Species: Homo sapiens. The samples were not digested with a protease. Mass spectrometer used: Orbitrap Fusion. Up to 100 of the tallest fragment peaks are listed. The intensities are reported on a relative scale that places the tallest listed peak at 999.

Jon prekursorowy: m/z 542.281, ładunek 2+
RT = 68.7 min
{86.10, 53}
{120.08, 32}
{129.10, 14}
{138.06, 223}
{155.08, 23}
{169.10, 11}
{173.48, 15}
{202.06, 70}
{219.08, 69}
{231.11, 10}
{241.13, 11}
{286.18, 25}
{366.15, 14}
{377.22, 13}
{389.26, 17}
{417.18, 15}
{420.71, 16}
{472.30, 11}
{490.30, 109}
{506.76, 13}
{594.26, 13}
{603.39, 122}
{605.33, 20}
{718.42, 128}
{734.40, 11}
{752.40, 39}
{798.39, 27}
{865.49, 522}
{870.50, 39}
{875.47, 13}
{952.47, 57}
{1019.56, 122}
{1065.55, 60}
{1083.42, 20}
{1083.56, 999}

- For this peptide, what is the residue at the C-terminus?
  L/I = leucine or isoleucine.

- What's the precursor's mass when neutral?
  1082.547 Da, found by subtracting 1.00728 from the m/z and multiplying the difference by 2.

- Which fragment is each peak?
  1083.56 -> prec+, 865.49 -> y7+, 718.42 -> y6+, 603.39 -> y5+, 490.30 -> y4+, 219.08 -> b2+, 952.47 -> b8+, 86.10 -> imm. L/I, 120.08 -> imm. F, 155.08 -> b2-CH4SO+, 389.26 -> y3+, 417.18 -> b4-CH4SO+, 366.15 -> b3+, 506.76 -> y8++, 594.26 -> b5+, 472.30 -> y4-H2O+

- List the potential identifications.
  1) AM[Oxidation]FDLTTRL: secure

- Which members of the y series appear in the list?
  y3, y4, y5, y6, y7 and y8.

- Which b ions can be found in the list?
  b2, b3, b5 and b8.